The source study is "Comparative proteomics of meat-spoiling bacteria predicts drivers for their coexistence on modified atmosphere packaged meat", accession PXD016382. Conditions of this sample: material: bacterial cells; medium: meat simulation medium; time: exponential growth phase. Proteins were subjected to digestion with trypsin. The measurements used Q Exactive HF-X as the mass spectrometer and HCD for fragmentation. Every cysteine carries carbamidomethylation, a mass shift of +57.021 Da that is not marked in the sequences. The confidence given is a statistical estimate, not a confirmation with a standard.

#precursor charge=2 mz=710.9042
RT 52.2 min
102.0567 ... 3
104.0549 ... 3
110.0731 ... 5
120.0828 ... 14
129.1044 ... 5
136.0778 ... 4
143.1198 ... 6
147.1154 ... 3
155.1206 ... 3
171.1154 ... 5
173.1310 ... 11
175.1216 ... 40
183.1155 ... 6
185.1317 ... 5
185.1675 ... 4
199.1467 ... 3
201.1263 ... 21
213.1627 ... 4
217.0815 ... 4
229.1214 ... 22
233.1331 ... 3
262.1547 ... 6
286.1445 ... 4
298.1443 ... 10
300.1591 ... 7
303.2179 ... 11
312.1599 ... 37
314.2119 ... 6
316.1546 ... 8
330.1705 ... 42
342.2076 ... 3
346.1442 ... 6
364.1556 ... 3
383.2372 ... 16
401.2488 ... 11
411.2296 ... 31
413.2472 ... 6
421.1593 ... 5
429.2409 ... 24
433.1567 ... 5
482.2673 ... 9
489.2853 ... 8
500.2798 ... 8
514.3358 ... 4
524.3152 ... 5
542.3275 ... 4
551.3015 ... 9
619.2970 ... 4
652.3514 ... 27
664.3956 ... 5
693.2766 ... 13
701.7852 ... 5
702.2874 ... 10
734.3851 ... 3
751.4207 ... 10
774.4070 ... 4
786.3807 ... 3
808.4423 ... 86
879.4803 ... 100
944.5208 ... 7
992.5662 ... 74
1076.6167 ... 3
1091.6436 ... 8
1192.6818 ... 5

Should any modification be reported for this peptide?
None to report.

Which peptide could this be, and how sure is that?
LDTVIAGVYNISR [99%]

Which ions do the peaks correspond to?
879.4803 y(8)+; 808.4423 y(7)+; 992.5662 y(9)+; 330.1705 b(3)+; 175.1216 y(1)+; 312.1599 b(3)-H2O+; 411.2296 b(4)-H2O+; 652.3514 y(5)+; 429.2409 b(4)+; 229.1214 b(2)+; 201.1263 a(2)+; 751.4207 y(6)+; 298.1443 internal-DTV-H2O; 1091.6436 y(10)+; 316.1546 internal-DTV; 489.2853 y(4)+; 262.1547 y(2)+; 314.2119 internal-TVI; 1192.6818 y(11)+; 524.3152 b(5)-H2O+; 185.1317 internal-IA; 185.1675 internal-VI-CO; 213.1627 internal-VI; 542.3275 b(5)+; 136.0778 immonium Y

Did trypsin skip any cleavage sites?
None present.

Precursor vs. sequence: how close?
Using the theoretical m/z of 710.8934, one obtains an error of +15.2 ppm.

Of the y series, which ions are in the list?
y1, y2, y4, y5, y6, y7, y8, y9, y10 and y11.